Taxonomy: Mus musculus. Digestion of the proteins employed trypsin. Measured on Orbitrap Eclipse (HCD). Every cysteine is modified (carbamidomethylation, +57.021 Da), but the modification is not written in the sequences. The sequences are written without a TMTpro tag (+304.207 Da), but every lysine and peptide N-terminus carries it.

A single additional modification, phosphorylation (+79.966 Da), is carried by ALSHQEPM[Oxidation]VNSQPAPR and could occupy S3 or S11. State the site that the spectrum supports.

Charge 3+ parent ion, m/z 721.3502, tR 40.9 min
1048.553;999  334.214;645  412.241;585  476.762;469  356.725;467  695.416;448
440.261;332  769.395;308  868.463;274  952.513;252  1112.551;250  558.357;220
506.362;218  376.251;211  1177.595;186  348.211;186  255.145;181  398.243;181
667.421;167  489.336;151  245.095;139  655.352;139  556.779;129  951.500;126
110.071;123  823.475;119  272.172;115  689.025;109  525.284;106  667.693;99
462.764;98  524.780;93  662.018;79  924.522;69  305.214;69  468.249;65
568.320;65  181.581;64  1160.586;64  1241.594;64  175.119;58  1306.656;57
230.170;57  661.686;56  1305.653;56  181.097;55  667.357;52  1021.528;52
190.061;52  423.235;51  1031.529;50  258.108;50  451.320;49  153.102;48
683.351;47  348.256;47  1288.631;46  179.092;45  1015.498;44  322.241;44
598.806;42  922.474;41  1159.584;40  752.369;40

On the basis of y7 at 769.395, y8 at 868.463 and y10 at 1112.551, the site that fits is S3, not S11. The position is S3, as in ALS[Phospho]HQEPM[Oxidation]VNSQPAPR.

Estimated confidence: 99%
Peak annotations:
mz,ion
110.07,H immonium
175.12,y1
245.10,int(PM[Oxidation])
255.15,y2-NH3
258.11,int(QE)
272.17,y2
305.21,whole tag
348.21,b4-H3PO4^2
348.26,a1
376.25,b1
412.24,b5-H3PO4^2
423.24,y4-NH3
440.26,y4
476.76,b6-H3PO4^2
489.34,b2
524.78,y10-CH4SO^2
525.28,b7-H3PO4^2
556.78,y10^2
558.36,b3-H3PO4
568.32,y5
598.81,b8-H3PO4^2
655.35,y6
695.42,b4-H3PO4
752.37,y7-NH3
769.40,y7
823.48,b5-H3PO4
868.46,y8
951.50,y9-CH4SO
952.51,b6-H3PO4
1015.50,y9
1048.55,y10-CH4SO
1112.55,y10
1177.60,y11-CH4SO
1241.59,y11
1305.65,y12-CH4SO
1306.66,y12-CH4SO+i